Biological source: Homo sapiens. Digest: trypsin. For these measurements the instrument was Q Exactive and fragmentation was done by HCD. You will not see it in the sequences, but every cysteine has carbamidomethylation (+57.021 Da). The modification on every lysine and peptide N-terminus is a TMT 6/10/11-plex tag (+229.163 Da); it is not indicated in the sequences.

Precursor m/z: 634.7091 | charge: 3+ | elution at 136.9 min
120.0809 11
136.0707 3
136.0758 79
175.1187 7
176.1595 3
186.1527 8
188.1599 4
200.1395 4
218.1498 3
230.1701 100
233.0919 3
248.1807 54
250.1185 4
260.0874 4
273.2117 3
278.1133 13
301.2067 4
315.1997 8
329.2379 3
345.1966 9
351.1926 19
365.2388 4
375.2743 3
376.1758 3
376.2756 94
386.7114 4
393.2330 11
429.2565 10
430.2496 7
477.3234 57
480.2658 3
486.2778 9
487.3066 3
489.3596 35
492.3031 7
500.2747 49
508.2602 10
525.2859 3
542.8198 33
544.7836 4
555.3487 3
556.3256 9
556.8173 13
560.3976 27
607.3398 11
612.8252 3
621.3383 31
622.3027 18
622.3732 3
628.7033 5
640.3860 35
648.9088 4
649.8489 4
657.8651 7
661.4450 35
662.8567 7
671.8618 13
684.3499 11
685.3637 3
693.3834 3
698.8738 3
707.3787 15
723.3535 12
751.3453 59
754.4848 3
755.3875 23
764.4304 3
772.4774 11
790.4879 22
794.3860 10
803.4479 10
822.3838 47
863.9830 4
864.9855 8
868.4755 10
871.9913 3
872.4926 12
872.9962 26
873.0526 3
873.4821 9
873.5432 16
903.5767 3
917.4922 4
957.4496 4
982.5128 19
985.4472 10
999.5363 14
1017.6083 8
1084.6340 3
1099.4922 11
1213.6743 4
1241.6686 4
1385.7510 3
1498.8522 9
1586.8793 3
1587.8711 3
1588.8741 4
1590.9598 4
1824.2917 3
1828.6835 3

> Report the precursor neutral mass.
1901.105 Da, obtained as 3 × (m/z − 1.00728).

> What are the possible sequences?
AERDALNIETAIK, probability 99%

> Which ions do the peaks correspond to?
| m/z | ion |
|---|---|
| 230.1701 | intact tag |
| 273.2117 | a1 |
| 301.2067 | b1 |
| 351.1926 | b4^2 |
| 376.2756 | y1 |
| 386.7114 | b5^2 |
| 430.2496 | b2 |
| 489.3596 | y2 |
| 500.2747 | b7^2 |
| 556.8173 | b8^2 |
| 560.3976 | y3 |
| 612.8252 | b9-NH3^2 |
| 621.3383 | b9^2 |
| 628.7033 | p-H2O^3 |
| 661.4450 | y4 |
| 662.8567 | b10-H2O^2 |
| 671.8618 | b10^2 |
| 684.3499 | b4-NH3 |
| 698.8738 | b11-NH3^2 |
| 707.3787 | b11^2 |
| 755.3875 | b5-NH3 |
| 772.4774 | y5-H2O |
| 790.4879 | y5 |
| 868.4755 | b6-NH3 |
| 903.5767 | y6 |
| 982.5128 | b7-NH3 |
| 999.5363 | b7 |
| 1017.6083 | y7 |
| 1213.6743 | a9 |
| 1241.6686 | b9 |

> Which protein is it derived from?
Annexin A2 (ANXA2, P07355), residues 35 to 47 (other genes whose proteins hold it: 1).

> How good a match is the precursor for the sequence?
A theoretical m/z of 634.7069 puts the error at +3.5 ppm.

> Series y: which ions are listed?
y1, y2, y3, y4, y5, y6 and y7.

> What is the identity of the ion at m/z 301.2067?
That's b1 at m/z 301.2067, in other words the first residue (A), charge 1+.